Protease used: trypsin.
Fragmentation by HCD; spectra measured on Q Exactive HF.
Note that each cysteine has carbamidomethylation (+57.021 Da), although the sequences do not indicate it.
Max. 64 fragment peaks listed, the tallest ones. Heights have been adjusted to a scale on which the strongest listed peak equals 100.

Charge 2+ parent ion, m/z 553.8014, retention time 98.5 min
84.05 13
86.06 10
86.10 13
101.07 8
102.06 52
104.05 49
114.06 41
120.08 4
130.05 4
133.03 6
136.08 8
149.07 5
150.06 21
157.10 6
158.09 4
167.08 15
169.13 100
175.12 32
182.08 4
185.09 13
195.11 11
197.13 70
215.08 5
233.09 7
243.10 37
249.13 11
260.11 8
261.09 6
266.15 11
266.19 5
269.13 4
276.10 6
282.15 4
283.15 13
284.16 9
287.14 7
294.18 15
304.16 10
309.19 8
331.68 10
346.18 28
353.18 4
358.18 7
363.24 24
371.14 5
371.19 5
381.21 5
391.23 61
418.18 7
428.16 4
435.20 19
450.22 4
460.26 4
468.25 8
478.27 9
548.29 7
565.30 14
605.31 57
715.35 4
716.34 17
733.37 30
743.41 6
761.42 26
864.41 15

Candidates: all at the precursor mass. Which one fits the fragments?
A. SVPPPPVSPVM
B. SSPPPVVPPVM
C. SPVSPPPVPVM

C (SPVSPPPVPVM).

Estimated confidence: 0.98
Peak labels: 391.23 (internal PPPV); 104.05 (imm. M); 346.18 (y3); 761.42 (b8); 150.06 (y1); 294.18 (internal PPV); 167.08 (b2-H2O); 565.30 (b6); 185.09 (b2); 249.13 (y2); 266.15 (b3-H2O); 478.27 (internal PVSPP); 284.16 (b3); 468.25 (b5); 743.41 (b8-H2O); 157.10 (a2); 381.21 (internal PVSP); 371.19 (b4); 282.15 (internal SPP); 353.18 (b4-H2O)